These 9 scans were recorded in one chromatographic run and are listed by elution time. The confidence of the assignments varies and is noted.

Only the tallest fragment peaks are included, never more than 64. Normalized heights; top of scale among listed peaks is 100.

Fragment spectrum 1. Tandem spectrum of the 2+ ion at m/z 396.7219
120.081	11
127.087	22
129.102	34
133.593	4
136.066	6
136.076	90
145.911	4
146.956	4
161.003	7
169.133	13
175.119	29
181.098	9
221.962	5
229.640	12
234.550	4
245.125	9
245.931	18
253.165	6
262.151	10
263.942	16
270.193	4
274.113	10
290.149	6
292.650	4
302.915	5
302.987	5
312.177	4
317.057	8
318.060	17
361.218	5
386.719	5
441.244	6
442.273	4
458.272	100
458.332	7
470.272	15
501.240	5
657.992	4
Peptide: none found
Observed mass: 791.429 Da

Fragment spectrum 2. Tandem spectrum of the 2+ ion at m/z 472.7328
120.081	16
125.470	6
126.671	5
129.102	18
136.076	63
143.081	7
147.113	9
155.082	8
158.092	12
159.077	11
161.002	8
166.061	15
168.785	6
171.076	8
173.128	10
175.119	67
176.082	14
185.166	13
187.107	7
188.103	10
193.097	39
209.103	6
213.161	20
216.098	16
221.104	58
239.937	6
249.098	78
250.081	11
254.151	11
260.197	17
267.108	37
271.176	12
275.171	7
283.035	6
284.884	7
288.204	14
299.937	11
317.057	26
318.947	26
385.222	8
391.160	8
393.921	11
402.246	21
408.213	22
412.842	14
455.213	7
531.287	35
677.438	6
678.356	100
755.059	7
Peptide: EHFENLR
Posterior probability: 98%
Other candidates: none
PTMs: none
Calculated monoisotopic mass: 943.4512 Da
Bond coverage: 6 of 6
Observed mass: 943.451 Da
Order not shown by the fragments: none
Marked peaks: 175.119 is y1+; 288.204 is y2+; 402.246 is y3+; 531.287 is y4+; 678.356 is y5+; 408.213 is y6++; 267.108 is b2+; 158.092 is y1-NH3+; 271.176 is y2-NH3+; 385.222 is y3-NH3+; 249.098 is b2-H2O+; 391.160 is int. FEN; 120.081 is imm(F)

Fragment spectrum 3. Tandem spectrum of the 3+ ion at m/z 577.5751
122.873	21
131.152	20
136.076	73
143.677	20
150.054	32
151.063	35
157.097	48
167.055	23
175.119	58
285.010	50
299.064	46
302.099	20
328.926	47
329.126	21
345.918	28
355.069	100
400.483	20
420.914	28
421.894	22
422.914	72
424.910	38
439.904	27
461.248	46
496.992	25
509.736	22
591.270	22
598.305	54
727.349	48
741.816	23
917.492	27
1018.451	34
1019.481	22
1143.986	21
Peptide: TM(ox)ADDYYQEHASQR
Posterior probability: 95%
Other candidates: none
PTMs: oxidation on M2
Calculated monoisotopic mass: 1729.7002 Da
Bond coverage: 7 of 13
Observed mass: 1729.703 Da
Order not shown by the fragments: T1-M2, A3-D5, Y7-Q8, A11-Q13
Marked peaks: 175.119 is y1+; 461.248 is y4+; 598.305 is y5+; 727.349 is y6+; 509.736 is y8++; 591.270 is y9++; 741.816 is y12++; 302.099 is int. ADD; 136.076 is imm(Y)

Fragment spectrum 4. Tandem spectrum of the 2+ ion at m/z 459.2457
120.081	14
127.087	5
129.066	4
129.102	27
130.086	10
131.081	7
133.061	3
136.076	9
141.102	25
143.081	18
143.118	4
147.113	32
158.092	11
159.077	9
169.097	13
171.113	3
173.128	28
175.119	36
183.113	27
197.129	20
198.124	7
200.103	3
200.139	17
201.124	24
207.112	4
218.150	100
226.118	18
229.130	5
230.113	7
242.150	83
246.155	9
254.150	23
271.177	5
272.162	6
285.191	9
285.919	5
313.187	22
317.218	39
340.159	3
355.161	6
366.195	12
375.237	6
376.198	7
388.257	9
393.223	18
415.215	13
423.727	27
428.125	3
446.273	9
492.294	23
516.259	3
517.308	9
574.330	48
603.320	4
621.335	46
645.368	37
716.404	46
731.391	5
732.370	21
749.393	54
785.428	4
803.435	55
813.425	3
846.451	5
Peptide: APQEVFAR
Posterior probability: 99%
Other candidates: none
PTMs: none
Calculated monoisotopic mass: 916.4767 Da
Bond coverage: 7 of 7
Observed mass: 916.477 Da
Order not shown by the fragments: none
Marked peaks: 175.119 is y1+; 246.155 is y2+; 393.223 is y3+; 492.294 is y4+; 621.335 is y5+; 749.393 is y6+; 846.451 is y7+; 423.727 is y7++; 169.097 is b2+; 158.092 is y1-NH3+; 229.130 is y2-NH3+; 376.198 is y3-NH3+; 603.320 is y5-H2O+; 732.370 is y6-NH3+; 366.195 is y6-H2O++; 415.215 is y7-NH3++; 141.102 is a2+; 355.161 is int. PQE; 120.081 is imm(F)

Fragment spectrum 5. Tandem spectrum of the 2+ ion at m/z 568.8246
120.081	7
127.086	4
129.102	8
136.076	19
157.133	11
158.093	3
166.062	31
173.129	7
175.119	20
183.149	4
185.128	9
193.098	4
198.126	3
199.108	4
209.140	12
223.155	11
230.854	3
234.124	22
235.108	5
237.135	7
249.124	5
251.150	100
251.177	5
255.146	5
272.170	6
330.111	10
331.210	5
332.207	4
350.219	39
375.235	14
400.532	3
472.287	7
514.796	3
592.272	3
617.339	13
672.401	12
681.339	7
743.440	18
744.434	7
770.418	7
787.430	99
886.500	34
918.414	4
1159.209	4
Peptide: IHVPTVDTVR
Posterior probability: 75%
Other candidates: none
Observed mass: 1135.635 Da
Marked peaks: 175.119 is y1+; 375.235 is y3+; 787.430 is y7+; 886.500 is y8+; 251.150 is b2+; 350.219 is b3+; 158.093 is y1-NH3+; 332.207 is b3-H2O+; 223.155 is a2+; 199.108 is int. PT; 209.140 is int. HV-CO; 237.135 is int. HV

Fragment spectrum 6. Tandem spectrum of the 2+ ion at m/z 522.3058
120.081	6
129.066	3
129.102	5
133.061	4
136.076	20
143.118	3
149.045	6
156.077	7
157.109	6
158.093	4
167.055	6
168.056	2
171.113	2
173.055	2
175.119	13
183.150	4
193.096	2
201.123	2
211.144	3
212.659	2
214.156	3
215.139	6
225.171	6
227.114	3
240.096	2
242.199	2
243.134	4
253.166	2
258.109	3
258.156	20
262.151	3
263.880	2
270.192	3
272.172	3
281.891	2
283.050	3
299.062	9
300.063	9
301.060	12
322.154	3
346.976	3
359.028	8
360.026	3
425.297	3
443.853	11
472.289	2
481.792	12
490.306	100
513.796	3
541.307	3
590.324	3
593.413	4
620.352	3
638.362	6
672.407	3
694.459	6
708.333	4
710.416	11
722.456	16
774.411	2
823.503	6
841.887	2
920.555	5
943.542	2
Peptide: RLPLLEM(ox)R
Posterior probability: 65%
Other candidates: none
Observed mass: 1042.597 Da
Marked peaks: 175.119 is y1+; 322.154 is y2+; 774.411 is y6+; 270.192 is b2+; 593.413 is b5+; 722.456 is b6+; 157.109 is y1-H2O+; 158.093 is y1-NH3+; 258.156 is y2-CH4SO+; 710.416 is y6-CH4SO+; 823.503 is y7-CH4SO+; 253.166 is b2-NH3+; 242.199 is a2+; 694.459 is a6+; 490.306 is p-CH4SO++; 513.796 is p-NH3++

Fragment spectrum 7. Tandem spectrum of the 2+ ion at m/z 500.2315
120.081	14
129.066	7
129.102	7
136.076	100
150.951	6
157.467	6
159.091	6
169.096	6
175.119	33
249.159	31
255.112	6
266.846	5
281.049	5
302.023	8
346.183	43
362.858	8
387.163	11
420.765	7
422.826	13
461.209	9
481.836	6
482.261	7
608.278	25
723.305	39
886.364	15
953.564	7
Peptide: unassigned
Observed mass: 998.448 Da

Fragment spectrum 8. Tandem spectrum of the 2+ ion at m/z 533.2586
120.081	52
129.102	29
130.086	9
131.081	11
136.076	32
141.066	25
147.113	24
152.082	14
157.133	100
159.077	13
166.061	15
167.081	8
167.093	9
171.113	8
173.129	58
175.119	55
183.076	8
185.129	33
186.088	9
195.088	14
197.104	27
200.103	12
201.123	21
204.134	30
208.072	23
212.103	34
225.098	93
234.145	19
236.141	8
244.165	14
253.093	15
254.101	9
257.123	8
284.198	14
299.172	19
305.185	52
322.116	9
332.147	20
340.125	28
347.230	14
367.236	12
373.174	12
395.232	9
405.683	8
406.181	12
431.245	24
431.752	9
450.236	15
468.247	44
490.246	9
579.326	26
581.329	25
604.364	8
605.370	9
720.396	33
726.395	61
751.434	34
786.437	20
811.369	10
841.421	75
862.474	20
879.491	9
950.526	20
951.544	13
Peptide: SHDFGSIFR
Posterior probability: 75%
Other candidates: none
Observed mass: 1064.503 Da
Marked peaks: 175.119 is y1+; 579.326 is y5+; 726.395 is y6+; 841.421 is y7+; 225.098 is b2+; 340.125 is b3+; 322.116 is b3-H2O+; 197.104 is a2+; 120.081 is imm(F)

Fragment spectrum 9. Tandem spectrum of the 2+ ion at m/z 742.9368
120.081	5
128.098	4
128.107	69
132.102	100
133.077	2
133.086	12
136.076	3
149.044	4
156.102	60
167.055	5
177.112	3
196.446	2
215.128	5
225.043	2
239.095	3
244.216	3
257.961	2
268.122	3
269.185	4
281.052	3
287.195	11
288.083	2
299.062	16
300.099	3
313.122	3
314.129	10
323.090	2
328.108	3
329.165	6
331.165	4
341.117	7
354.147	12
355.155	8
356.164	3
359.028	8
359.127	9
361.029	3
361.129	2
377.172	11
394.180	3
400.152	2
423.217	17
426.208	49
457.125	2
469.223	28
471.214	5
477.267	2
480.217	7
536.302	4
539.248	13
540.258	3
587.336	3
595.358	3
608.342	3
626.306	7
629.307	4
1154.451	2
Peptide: unidentified
Observed mass: 1483.859 Da

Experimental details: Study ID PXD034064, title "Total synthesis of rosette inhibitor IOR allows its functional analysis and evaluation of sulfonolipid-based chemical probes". Enzyme used for proteolysis: trypsin.